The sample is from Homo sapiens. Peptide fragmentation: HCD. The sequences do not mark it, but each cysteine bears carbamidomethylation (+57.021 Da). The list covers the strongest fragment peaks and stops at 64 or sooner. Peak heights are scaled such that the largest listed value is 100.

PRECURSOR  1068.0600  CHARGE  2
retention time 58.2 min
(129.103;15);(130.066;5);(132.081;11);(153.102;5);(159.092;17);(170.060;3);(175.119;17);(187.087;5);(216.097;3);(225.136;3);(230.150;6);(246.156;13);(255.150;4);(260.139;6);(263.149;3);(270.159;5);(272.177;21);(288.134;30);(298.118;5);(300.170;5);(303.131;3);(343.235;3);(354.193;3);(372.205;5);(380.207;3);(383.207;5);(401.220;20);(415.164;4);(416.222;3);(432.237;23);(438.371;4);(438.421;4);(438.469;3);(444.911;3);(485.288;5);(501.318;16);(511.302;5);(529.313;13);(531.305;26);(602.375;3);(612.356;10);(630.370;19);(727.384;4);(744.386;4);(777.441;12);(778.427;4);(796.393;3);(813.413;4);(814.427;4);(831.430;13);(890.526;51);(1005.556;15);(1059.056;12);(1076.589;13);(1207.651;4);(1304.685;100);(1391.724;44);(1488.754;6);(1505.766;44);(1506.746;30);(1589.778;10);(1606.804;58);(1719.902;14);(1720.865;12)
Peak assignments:
y1	175.119
y2	246.156
y3	432.237
y4	531.305
y6	777.441
y7	890.526
y8	1005.556
y9	1076.589
y11	1304.685
y12	1391.724
y14	1606.804
y15	1719.902
b2	230.150
b4	529.313
b5	630.370
b7	831.430
b13	1505.766
y13-17	1488.754
y14-17	1589.778
b4-18	511.302
b5-18	612.356
b6-17	727.384
a4	501.318
prec-18(2+)	1059.056
int. TN	216.097
int. TW-28	260.139
int. WI-28	272.177
int. TW	288.134
int. WI	300.170
int. TNS	303.131
int. TWI-18	383.207
int. TWI	401.220
int. PMAD	415.164
immonium W	159.092
Interpretation: KTWITNSPMADLFVVWAR 0.99
Monoisotopic mass: 2134.1034 Da
Error: +1.0 ppm
Cleavages seen: 15 of 17
Observed mass: 2134.105 Da